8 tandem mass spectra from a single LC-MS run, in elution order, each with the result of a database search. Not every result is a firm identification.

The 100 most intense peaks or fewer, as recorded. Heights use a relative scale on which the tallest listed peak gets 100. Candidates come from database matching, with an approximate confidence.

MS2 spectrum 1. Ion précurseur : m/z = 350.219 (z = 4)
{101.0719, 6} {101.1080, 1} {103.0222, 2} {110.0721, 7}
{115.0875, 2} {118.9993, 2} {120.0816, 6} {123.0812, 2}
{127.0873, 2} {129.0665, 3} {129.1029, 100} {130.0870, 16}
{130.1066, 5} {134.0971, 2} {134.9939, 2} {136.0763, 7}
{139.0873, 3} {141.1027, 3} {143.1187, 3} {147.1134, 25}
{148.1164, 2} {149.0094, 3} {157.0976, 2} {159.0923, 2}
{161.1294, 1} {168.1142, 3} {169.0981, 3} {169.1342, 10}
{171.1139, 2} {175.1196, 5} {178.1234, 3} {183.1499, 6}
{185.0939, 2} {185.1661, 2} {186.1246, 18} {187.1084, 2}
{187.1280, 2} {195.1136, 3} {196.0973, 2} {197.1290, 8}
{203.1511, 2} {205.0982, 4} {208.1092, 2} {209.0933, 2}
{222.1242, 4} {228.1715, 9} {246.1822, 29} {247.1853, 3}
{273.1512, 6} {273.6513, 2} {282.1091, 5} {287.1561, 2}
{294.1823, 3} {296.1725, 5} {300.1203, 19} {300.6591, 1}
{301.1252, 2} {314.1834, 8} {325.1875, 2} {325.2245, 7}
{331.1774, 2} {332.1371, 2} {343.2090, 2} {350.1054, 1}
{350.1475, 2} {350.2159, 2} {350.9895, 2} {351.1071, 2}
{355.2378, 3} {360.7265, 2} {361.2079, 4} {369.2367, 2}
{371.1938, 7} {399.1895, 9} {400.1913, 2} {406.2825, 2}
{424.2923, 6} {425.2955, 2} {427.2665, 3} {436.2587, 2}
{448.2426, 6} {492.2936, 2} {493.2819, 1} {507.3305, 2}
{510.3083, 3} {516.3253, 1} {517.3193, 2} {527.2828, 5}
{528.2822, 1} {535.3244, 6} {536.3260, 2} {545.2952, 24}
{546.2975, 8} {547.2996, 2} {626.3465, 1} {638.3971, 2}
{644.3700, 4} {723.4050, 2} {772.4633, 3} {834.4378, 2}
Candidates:
  IGKQPVKVPSDVK via the M+3 peak - 99%
PTMs: none
Assignments:
101.0719: Q immonium
101.1080: K immonium
129.1029: y1-H2O
130.0870: y1-NH3
130.1066: y1-H2O M+1
141.1027: b3-H2O++
143.1187: a2
147.1134: y1
148.1164: y1 M+1
171.1139: b2
228.1715: y2-H2O
246.1822: y2
247.1853: y2 M+1
273.1512: y5++
273.6513: y5++ M+1
282.1091: internal PSD-H2O
300.1203: internal PSD
301.1252: internal PSD M+1
314.1834: internal GKQ
325.1875: internal QPV
325.2245: internal PVK
361.2079: y3
399.1895: internal VPSD
400.1913: internal VPSD M+1
424.2923: internal PVKV
425.2955: internal PVKV M+1
427.2665: b4
448.2426: y4
527.2828: y5-H2O
528.2822: y5-H2O M+1
545.2952: y5
546.2975: y5 M+1
547.2996: y5 M+2
626.3465: y6-H2O
644.3700: y6
772.4633: y7

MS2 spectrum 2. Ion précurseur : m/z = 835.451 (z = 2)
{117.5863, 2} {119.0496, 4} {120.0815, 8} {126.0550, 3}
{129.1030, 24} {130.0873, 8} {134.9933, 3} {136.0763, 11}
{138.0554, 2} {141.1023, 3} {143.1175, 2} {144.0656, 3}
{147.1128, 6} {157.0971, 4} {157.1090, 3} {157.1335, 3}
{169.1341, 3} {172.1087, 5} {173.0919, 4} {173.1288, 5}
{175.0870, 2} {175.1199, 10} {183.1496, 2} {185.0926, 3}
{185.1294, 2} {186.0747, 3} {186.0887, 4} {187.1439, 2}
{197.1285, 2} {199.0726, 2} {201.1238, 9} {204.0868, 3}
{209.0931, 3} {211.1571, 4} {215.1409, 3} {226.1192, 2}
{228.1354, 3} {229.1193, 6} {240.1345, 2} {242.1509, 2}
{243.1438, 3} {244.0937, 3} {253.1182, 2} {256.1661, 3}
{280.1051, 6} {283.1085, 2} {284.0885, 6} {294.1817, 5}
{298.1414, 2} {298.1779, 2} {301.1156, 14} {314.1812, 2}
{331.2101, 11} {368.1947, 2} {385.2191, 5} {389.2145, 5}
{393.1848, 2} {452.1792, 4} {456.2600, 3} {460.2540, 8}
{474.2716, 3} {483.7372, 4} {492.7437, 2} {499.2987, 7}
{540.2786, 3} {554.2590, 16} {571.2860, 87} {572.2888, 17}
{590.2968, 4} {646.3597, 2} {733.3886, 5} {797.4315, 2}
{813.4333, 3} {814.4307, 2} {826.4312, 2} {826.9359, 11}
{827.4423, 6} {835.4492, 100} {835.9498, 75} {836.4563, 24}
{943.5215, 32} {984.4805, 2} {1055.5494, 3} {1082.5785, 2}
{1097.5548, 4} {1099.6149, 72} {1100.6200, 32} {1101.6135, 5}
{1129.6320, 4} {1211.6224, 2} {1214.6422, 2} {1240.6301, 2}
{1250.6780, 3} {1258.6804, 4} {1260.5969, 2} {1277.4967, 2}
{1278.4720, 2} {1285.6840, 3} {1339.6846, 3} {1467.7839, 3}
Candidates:
  RVEADPSQTILEAAR[Methyl] - 80%
  another sequence or form - 20%
Assignments:
157.0971: internal PS-CO
172.1087: y1-NH3
185.0926: internal PS
187.1439: internal TI-CO
197.1285: internal TI-H2O
201.1238: internal VE-CO
215.1409: internal TI
229.1193: internal VE
243.1438: y2-NH3
314.1812: y3-NH3
331.2101: y3
368.1947: b3-NH3
385.2191: b3
456.2600: b4
460.2540: y4
483.7372: b9-H2O++
492.7437: b9++
540.2786: b10-H2O++
554.2590: b5-NH3
571.2860: b5
572.2888: b5 M+1
826.9359: precursor-NH3++
827.4423: precursor-NH3++ M+1
835.4492: precursor++
835.9498: precursor++ M+1
836.4563: precursor++ M+2
984.4805: b9
1082.5785: y10-NH3
1097.5548: b10
1099.6149: y10
1100.6200: y10 M+1
1214.6422: y11
1285.6840: y12
1339.6846: b12

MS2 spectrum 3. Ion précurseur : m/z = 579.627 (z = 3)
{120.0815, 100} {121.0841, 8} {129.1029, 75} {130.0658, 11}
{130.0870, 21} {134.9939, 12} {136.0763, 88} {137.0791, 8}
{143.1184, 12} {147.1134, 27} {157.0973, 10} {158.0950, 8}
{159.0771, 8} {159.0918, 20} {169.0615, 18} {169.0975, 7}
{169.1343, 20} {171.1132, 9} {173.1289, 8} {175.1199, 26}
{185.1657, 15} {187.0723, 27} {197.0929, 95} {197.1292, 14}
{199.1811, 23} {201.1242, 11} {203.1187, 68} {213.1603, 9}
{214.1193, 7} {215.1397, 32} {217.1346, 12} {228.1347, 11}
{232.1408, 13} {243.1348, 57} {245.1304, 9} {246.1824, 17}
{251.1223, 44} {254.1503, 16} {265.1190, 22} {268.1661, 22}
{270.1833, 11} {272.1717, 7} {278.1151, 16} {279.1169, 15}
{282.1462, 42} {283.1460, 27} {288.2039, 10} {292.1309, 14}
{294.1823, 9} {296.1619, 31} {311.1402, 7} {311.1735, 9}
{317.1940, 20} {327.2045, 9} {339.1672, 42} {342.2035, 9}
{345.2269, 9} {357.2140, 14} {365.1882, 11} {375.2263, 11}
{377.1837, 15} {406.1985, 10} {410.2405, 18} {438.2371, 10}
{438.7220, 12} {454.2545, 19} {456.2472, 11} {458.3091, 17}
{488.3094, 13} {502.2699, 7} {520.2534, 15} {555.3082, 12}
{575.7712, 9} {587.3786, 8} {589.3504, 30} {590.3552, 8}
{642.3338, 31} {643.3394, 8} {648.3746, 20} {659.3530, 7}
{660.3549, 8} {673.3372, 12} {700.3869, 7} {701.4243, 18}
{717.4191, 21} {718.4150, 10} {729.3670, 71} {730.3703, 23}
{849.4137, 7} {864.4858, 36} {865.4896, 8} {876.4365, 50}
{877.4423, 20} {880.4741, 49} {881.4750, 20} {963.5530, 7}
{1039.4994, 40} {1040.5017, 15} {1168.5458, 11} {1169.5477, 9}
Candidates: not identified

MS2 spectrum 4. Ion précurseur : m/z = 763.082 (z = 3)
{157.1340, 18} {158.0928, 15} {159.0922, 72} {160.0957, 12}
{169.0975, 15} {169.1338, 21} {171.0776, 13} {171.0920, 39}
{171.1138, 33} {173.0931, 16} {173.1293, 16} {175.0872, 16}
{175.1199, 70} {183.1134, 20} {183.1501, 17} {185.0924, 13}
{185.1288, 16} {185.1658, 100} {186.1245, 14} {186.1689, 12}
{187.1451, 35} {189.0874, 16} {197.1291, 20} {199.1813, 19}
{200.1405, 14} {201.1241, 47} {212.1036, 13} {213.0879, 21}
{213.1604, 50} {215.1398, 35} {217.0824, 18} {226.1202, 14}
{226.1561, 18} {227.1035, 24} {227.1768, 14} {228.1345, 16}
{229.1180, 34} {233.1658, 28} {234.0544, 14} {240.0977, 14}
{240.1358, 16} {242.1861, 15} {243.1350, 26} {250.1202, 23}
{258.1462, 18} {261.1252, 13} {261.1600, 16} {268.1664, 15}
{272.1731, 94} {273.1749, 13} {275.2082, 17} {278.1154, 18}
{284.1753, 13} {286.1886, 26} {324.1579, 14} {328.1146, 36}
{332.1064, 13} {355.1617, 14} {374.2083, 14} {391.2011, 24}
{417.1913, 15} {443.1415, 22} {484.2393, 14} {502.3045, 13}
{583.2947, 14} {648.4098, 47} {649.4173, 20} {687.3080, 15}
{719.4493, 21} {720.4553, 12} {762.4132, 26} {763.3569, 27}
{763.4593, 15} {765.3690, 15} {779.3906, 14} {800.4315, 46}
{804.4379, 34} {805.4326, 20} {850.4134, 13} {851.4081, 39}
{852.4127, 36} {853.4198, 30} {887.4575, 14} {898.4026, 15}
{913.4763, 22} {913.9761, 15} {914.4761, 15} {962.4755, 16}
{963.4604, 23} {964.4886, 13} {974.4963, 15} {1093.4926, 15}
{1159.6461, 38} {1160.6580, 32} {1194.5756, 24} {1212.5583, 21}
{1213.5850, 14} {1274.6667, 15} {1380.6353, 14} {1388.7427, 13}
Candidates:
  IVLENC[Carbamidomethyl]GIIDPDDIAPYIKK via the M+1 peak - 90%
PTMs: carbamidomethylation on C6
Assignments:
185.1658: a2
186.1689: a2 M+1
213.1604: b2
275.2082: y2
648.4098: y5
649.4173: y5 M+1
719.4493: y6
720.4553: y6 M+1
1159.6461: y10
1160.6580: y10 M+1
1274.6667: y11

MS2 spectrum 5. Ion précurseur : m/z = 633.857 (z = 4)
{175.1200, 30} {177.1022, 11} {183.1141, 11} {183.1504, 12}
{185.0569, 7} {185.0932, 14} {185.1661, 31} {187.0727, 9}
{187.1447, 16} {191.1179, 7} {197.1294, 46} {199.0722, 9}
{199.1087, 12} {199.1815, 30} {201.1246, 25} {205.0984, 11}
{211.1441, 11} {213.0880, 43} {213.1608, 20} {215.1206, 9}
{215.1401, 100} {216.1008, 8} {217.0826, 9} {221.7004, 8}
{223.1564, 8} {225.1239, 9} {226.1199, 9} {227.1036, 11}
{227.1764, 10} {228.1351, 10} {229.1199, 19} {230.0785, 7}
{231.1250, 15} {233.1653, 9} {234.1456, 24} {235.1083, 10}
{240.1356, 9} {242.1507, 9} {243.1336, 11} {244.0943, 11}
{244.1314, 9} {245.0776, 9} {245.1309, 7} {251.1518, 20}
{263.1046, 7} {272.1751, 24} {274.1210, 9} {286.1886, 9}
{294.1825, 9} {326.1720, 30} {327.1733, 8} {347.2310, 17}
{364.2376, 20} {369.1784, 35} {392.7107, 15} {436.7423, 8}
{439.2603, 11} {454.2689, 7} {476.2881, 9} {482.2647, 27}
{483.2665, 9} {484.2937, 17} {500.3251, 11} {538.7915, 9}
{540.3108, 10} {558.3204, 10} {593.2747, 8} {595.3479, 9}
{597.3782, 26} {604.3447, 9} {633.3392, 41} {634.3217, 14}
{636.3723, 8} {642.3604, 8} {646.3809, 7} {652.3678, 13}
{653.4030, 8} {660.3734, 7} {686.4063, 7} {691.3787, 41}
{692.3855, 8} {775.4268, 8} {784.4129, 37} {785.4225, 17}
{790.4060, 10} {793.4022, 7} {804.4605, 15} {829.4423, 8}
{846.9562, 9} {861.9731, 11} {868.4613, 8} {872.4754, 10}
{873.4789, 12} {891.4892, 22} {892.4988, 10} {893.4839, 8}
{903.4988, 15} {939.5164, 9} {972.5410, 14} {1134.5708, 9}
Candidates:
  ELPDIIKHDKEIQDFILHISK via the M+1 peak - 45%
  ELPDIIKHDKEIQDFILHLSK via the M+1 peak - 45%
Assignments, taking the likeliest candidate:
215.1401: a2
225.1239: b2-H2O
234.1456: y2
243.1336: b2
347.2310: y3
484.2937: y4
597.3782: y5
784.4129: y13-H2O++
829.4423: b14-NH3++
861.9731: y14++
972.5410: y8

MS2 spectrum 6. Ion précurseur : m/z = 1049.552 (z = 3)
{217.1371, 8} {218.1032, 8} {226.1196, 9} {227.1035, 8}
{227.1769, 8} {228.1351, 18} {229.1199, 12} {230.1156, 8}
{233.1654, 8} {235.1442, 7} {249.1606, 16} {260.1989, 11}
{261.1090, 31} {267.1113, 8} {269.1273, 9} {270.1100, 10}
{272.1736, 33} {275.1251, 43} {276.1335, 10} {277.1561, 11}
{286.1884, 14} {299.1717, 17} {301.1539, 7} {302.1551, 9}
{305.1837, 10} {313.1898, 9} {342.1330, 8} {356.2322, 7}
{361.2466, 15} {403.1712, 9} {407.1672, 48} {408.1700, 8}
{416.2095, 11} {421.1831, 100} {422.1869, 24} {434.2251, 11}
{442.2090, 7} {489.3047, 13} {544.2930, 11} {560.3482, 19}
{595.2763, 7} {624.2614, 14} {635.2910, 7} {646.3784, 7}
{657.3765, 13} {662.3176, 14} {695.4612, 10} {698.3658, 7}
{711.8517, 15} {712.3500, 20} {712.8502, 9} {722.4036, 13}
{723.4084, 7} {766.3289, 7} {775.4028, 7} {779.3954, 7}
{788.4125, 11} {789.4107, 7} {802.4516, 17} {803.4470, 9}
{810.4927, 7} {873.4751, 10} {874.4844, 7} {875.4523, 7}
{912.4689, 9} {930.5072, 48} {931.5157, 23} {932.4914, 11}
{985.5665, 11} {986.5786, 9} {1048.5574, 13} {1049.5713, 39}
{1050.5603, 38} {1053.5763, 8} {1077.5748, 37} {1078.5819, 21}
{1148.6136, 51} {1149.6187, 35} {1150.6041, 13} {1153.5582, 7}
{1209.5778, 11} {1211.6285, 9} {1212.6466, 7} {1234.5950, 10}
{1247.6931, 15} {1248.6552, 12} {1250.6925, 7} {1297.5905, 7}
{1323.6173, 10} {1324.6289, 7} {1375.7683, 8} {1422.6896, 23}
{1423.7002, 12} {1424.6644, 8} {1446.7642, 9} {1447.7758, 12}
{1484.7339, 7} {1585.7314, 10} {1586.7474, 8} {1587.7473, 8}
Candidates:
  KNIGMIMSNYGNVYIAQVAFGANQAQTLK via the M+2 peak - 90%
PTMs: none
Assignments:
226.1196: b2-NH3
260.1989: y2
276.1335: internal AFG
299.1717: internal AQV
301.1539: internal AQT
302.1551: internal IGM
313.1898: internal IAQ
356.2322: b3
361.2466: y3
442.2090: internal NQAQ
489.3047: y4
544.2930: b5
560.3482: y5
657.3765: b6
662.3176: b12++
711.8517: b13++
712.3500: b13++ M+1
712.8502: b13++ M+2
788.4125: b7
789.4107: b7 M+1
802.4516: y7
873.4751: y8
874.4844: y8 M+1
875.4523: b8
930.5072: y9
931.5157: y9 M+1
1077.5748: y10
1078.5819: y10 M+1
1148.6136: y11
1149.6187: y11 M+1
1209.5778: b11
1247.6931: y12
1323.6173: b12
1324.6289: b12 M+1
1422.6896: b13
1423.7002: b13 M+1
1446.7642: y14
1447.7758: y14 M+1
1585.7314: b14
1586.7474: b14 M+1
1587.7473: b14 M+2

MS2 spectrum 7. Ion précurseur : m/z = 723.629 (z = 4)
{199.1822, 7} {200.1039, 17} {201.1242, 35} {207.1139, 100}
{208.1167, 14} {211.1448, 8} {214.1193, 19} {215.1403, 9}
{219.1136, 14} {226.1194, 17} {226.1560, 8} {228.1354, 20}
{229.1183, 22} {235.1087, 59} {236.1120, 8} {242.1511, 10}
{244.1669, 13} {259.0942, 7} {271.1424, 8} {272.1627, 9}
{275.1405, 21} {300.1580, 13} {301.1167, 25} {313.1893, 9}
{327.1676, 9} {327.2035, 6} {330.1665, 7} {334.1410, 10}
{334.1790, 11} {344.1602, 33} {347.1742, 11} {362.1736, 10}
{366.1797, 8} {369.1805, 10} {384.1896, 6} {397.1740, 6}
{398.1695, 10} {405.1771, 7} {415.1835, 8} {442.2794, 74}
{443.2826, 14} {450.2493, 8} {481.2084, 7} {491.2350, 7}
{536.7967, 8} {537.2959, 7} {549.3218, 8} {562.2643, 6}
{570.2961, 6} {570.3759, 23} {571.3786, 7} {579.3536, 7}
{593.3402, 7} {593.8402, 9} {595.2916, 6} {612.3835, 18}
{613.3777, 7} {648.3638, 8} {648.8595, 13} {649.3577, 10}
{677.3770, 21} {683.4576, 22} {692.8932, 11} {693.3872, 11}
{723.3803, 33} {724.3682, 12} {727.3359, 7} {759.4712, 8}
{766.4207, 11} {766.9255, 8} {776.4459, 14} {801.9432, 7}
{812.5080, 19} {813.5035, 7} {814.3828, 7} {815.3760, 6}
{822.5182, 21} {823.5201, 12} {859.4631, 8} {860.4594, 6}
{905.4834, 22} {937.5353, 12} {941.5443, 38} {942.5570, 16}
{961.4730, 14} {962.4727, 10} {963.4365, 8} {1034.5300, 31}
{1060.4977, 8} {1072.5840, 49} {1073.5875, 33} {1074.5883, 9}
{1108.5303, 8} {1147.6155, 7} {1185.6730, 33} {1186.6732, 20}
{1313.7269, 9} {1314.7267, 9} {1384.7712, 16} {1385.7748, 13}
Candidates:
  SFVDGPQTIDLDAFAQLMEELKPVAR via the M+1 peak - 99%
PTMs: none
Assignments:
200.1039: internal AQ
201.1242: internal ID-CO
207.1139: a2
208.1167: a2 M+1
215.1403: internal TI
219.1136: internal AF
226.1194: internal PQ
226.1560: internal KP
229.1183: internal ID
235.1087: b2
236.1120: b2 M+1
242.1511: internal QL
259.0942: internal EE
300.1580: internal LDA
313.1893: internal AQL
327.1676: internal PQT
330.1665: internal TID
334.1410: internal DAF
334.1790: b3
347.1742: internal FAQ
362.1736: internal FVD
369.1805: internal VDGP
384.1896: internal GPQT
398.1695: internal DGPQ
405.1771: internal DAFA
415.1835: internal DLDA
442.2794: y4
443.2826: y4 M+1
536.7967: y9++
537.2959: y9++ M+1
570.3759: y5
571.3786: y5 M+1
593.3402: y10++
593.8402: y10++ M+1
648.3638: y11-H2O++
648.8595: y11-NH3++
649.3577: y11-NH3++ M+1
683.4576: y6
692.8932: y12++
723.3803: precursor++++
766.4207: y13++
766.9255: y13++ M+1
801.9432: y14++
812.5080: y7
814.3828: b8-H2O
859.4631: y15++
941.5443: y8
1060.4977: b10
1072.5840: y9
1073.5875: y9 M+1
1074.5883: y9 M+2
1185.6730: y10
1186.6732: y10 M+1
1313.7269: y11
1314.7267: y11 M+1
1384.7712: y12
1385.7748: y12 M+1

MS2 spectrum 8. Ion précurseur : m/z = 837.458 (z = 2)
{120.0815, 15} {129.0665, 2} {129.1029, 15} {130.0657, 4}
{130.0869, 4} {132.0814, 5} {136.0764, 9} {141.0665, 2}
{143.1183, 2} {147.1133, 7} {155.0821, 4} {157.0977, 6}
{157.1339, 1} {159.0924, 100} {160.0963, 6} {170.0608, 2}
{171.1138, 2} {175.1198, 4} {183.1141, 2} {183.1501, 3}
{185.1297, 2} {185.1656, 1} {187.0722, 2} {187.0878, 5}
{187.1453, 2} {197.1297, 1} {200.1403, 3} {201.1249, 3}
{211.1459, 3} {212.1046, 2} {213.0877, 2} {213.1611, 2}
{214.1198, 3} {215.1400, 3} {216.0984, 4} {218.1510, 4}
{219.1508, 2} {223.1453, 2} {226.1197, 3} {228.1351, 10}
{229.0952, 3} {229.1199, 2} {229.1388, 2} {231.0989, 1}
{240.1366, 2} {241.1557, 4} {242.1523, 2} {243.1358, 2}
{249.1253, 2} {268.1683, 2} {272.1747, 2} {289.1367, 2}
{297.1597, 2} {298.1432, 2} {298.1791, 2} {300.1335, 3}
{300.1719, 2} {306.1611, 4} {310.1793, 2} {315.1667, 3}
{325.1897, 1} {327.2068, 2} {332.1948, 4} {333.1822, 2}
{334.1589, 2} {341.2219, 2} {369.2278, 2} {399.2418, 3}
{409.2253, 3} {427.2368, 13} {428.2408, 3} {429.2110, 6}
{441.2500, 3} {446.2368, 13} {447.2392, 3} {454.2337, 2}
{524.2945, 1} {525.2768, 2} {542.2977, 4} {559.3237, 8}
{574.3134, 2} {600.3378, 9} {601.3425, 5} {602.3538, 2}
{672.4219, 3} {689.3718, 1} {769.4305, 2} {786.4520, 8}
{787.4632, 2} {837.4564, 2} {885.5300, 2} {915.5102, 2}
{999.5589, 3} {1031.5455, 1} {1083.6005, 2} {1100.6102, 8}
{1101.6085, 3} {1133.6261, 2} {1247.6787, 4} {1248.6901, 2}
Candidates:
  [Formyl]-VLWFTNVNLINNAK - 90%
PTMs: formylation on the N-terminus
Assignments:
120.0815: F immonium
129.1029: y1-H2O
130.0869: y1-NH3
147.1133: y1
159.0924: W immonium
160.0963: W immonium M+1
200.1403: y2-H2O
201.1249: y2-NH3
213.1611: a2
214.1198: internal NV
216.0984: internal TN
218.1510: y2
223.1453: b2-H2O
228.1351: internal NL
229.0952: internal NN
229.1388: internal NL M+1
241.1557: b2
249.1253: internal FT
272.1747: internal LW-CO
300.1335: internal NNA
300.1719: internal LW
306.1611: internal WF-CO
315.1667: y3-NH3
327.2068: internal VNL
332.1948: y3
334.1589: internal WF
341.2219: internal NLI
399.2418: a3
409.2253: b3-H2O
427.2368: b3
428.2408: b3 M+1
429.2110: y4-NH3
441.2500: internal NVNL
446.2368: y4
447.2392: internal LWF
542.2977: y5-NH3
559.3237: y5
769.4305: y7-NH3
786.4520: y7
837.4564: precursor++
999.5589: y9
1100.6102: y10
1101.6085: y10 M+1
1247.6787: y11
1248.6901: y11 M+1

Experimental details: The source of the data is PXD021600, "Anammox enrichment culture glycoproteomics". Species listed for the study: Candidatus Kuenenia stuttgartensis and Candidatus Brocadia sapporoensis. The study characterises the surface-layer protein glycosylation of anammox bacteria, mainly Ca. Kuenenia stuttgartiensis, using a new untargeted glycoproteomics approach that bins glycan masses from high-resolution shotgun proteomics data. Enrichment culture biomass and a gel-isolated putative surface-layer protein of Ca. Brocadia sapporoensis were analysed. Bead-beating lysis, TCA precipitation, reduction/alkylation, trypsin digestion, HLB desalting, optional ZIC glycopeptide enrichment or in-gel digestion; nanoLC C18 on Q Exactive Plus, DDA top10 (MS2 17K or 140K resolution). Proteins were cut into peptides with trypsin. Which fragmentation method? HCD.